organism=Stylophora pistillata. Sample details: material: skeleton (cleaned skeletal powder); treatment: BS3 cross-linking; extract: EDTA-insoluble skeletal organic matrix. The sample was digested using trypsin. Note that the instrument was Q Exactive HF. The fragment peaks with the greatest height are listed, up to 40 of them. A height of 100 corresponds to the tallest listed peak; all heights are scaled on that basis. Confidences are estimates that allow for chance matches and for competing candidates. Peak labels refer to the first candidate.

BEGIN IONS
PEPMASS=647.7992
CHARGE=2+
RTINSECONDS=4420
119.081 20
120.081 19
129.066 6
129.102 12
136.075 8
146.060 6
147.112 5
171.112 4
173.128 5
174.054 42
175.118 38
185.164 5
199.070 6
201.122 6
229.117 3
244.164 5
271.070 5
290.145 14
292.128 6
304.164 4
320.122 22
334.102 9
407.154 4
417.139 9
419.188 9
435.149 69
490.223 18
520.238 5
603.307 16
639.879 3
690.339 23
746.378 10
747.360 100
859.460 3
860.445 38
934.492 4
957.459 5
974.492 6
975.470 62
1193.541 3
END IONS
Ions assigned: {"y(1)": 175.118, "y(2)": 290.145, "y(3)": 419.188, "y(4)": 490.223, "y(5)": 603.307, "y(6)": 690.339, "y(7)": 747.360, "y(8)": 860.445, "y(9)": 975.470, "y(10)": 1193.541, "b(2)": 320.122, "b(3)": 435.149, "y(9)-H2O": 957.459, "b(3)-H2O": 417.139, "a(2)": 292.128, "a(3)": 407.154, "internal LG": 171.112, "internal SL-CO": 173.128, "internal SL": 201.122, "internal DL": 229.117, "internal W[Dioxidation]D": 334.102}
Proposed sequence: TW[Dioxidation]DLGSLAEDR
Assignment confidence: 90%
Not ruled out: -
PTMs: dioxidation on W2
Mass error: +0.1 ppm
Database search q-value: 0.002
Protein match: CUB domain-containing protein (AWC38_SpisGene1633, A0A2B4SXD0)
Location: 166-176
Organism: Stylophora pistillata